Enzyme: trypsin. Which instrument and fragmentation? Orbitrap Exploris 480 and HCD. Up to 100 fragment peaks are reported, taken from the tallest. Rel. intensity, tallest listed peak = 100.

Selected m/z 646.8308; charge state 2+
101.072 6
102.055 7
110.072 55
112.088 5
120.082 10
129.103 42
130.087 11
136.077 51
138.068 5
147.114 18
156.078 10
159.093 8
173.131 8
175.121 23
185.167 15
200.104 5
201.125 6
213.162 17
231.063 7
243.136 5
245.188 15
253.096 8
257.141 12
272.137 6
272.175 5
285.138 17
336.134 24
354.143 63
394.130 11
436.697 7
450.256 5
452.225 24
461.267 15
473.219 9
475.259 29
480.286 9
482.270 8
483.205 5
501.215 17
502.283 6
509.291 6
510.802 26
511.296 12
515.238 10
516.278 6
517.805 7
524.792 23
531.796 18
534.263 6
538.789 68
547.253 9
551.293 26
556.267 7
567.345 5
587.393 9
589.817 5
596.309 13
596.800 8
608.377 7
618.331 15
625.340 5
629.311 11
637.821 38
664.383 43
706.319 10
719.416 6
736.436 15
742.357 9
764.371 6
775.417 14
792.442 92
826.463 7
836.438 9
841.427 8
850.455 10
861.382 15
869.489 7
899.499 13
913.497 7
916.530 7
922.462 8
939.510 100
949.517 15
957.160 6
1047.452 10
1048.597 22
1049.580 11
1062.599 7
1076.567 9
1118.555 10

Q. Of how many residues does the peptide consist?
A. The peptide has 10 residues.

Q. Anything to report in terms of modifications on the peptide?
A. No, there is none to report.

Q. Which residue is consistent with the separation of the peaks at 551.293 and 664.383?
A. A residue mass of 113.084, that of leucine or isoleucine (L/I), matches the observed gap of 113.090.

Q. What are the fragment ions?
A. 175.121 y1 +R; 452.225 y3 +YN; 551.293 y4 +V; 664.383 y5 +L; 792.442 y6 +Q; 939.510 y7 +F; 1076.567 y8 +H; 538.789 y8++; 596.309 y9++ +D; 354.143 b3 +TDH; 501.215 b4 +F; 742.357 b6 +QL; 841.427 b7 +V; 272.137 y2-NH3; 775.417 y6-NH3; 336.134 b3-H2O; 483.205 b4-H2O; 473.219 a4; 637.821 precursor-H2O++; 185.167 int. LV-CO; 213.162 int. LV; 253.096 int. DH; 257.141 int. HF-CO; 285.138 int. HF; 101.072 imm(Q); 110.072 imm(H); 112.088 imm(R-NH3); 120.082 imm(F); 136.077 imm(Y)

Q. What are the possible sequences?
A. TDHFQLVYNR, 90%